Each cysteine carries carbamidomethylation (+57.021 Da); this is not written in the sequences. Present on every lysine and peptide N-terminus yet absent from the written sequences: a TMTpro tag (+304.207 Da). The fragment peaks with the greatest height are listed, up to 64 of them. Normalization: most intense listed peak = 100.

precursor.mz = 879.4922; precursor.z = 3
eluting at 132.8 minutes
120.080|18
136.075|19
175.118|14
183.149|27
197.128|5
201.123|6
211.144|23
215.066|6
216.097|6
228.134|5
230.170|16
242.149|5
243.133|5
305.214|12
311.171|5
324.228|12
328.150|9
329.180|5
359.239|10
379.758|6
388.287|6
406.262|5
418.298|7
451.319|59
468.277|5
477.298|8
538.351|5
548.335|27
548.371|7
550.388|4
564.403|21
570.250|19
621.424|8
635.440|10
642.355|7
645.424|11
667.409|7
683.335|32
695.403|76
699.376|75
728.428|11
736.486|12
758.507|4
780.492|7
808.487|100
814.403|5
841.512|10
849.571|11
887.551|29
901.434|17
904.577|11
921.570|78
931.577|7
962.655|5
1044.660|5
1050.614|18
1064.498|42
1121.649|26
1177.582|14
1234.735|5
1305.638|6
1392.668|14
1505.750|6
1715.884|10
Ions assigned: nothing assigned
Sequence: none found
Neutral mass: 2635.455 Da

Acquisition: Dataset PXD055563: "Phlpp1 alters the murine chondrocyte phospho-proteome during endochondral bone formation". The biological material was derived from Mus musculus. The sample: material: chondrocytes; extract: total protein (unenriched); fraction: 01. Digestion of the proteins employed trypsin. The instrument in this experiment was Orbitrap Fusion Lumos.